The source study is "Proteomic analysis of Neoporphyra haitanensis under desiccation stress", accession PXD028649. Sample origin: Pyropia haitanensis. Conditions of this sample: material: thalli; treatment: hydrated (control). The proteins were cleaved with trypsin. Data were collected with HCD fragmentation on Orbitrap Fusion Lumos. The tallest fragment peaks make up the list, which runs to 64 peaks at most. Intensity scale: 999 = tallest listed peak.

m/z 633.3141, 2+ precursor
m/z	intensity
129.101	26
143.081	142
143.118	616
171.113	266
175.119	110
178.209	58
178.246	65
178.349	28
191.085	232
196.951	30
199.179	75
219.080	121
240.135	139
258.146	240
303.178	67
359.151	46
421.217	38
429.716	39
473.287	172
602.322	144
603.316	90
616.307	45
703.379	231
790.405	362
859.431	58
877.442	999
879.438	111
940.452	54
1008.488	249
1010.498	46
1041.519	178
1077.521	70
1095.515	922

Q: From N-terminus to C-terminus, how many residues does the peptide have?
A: It has 12 residues.

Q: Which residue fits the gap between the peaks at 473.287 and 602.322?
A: gap=129.035; residue=glutamate (E); residue mass=129.043

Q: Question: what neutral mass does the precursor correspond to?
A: 1264.614 Da, from (m/z − 1.00728) × 2.

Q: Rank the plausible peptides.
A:
- AVSMSSTEGLQR (secure, 99%)

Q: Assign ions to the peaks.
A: a2 143.12; b2 171.11; y1 175.12; SM-CO internal 191.09; SM internal 219.08; b3-H2O 240.14; b3 258.15; y2 303.18; y4 473.29; y5 602.32; y6 703.38; y7 790.41; y8-H2O 859.43; y8 877.44; y9 1008.49; y10 1095.52

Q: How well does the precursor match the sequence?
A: The error is +4.3 ppm relative to the theoretical m/z of 633.3114.

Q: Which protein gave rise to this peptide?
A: ATP synthase subunit beta, chloroplastic (atpB, Q1XDM8, Pyropia yezoensis), residues 59 to 70; the same sequence is also encoded elsewhere (other genes: 1).

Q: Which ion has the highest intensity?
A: The ion at m/z 877.442 is y8, corresponding to the last 8 residues (SSTEGLQR), charge 1+.